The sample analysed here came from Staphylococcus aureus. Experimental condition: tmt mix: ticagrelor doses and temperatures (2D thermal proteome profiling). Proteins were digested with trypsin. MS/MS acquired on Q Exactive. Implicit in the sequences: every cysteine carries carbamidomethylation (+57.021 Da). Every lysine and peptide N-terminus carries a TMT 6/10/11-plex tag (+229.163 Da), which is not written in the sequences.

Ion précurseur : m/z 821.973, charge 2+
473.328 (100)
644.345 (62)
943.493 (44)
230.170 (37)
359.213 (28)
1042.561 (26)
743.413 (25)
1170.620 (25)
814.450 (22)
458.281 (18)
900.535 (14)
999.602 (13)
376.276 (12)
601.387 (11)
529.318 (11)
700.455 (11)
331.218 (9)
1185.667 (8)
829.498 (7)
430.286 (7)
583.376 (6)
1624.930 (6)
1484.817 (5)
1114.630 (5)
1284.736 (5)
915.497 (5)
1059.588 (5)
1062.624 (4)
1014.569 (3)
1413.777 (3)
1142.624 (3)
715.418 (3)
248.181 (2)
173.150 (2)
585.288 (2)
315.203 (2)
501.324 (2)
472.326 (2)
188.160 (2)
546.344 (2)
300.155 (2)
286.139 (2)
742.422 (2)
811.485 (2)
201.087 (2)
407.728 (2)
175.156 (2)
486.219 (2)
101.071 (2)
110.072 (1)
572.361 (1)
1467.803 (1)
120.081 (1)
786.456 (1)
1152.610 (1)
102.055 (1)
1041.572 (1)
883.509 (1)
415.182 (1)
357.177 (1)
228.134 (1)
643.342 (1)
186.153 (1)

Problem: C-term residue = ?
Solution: That is lysine (K).

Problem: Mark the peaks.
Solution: 376.28 [y1 +K] | 473.33 [y2 +P] | 601.39 [y3 +Q] | 700.46 [y4 +V] | 829.50 [y5 +E] | 900.54 [y6 +A] | 999.60 [y7 +V] | 1114.63 [y8 +D] | 1185.67 [y9 +A] | 1284.74 [y10 +V] | 359.21 [b1 +E] | 458.28 [b2 +V] | 529.32 [b3 +A] | 644.35 [b4 +D] | 743.41 [b5 +V] | 814.45 [b6 +A] | 943.49 [b7 +E] | 1042.56 [b8 +V] | 1170.62 [b9 +Q] | 583.38 [y3-H2O] | 811.49 [y5-H2O] | 883.51 [y6-NH3] | 1152.61 [b9-H2O] | 331.22 [a1] | 430.29 [a2] | 501.32 [a3] | 715.42 [a5] | 786.46 [a6] | 915.50 [a7] | 1014.57 [a8] | 1142.62 [a9] | 201.09 [int(AE)] | 228.13 [int(VQ)] | 286.14 [int(VAD)] | 300.16 [int(VAE)] | 357.18 [int(EVQ)] | 415.18 [int(DVAE)] | 101.07 [Imm-Q] | 102.06 [Imm-E] | 230.17 [intact tag]

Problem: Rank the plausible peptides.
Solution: EVADVAEVQPK
Chance of being right: 0.99

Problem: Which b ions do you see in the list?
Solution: b1, b2, b3, b4, b5, b6, b7, b8 and b9.